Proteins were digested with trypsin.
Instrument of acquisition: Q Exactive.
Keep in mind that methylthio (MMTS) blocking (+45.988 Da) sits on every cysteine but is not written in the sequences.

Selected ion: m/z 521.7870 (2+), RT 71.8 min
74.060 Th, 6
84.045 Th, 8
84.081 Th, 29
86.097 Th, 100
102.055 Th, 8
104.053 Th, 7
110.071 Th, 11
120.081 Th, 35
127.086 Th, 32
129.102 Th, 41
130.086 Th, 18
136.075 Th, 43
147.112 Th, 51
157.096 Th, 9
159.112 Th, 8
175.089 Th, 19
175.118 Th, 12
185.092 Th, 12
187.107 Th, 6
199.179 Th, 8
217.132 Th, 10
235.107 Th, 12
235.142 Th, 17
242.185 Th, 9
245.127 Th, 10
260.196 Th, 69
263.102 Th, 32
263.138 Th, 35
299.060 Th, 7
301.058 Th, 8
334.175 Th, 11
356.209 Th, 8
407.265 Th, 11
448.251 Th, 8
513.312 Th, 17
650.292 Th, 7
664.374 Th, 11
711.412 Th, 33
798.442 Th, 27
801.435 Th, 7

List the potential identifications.
FPSPTPIQR (near certain, 99%)

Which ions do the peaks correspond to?
immonium L/I (86.097), immonium F (120.081), y6+ (711.412), y7+ (798.442), y4+ (513.312), y1+ (175.118), a2+ (217.132), b2+ (245.127), immonium Q-NH3 (84.045), y6++ (356.209), y8++ (448.251), immonium T (74.060)

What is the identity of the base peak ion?
m/z: 86.097 | Ion: immonium L/I | Description: the immonium ion of leucine or isoleucine

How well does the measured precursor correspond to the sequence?
Error in ppm: -1.2 (calculated m/z 521.7876).

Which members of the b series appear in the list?
b2.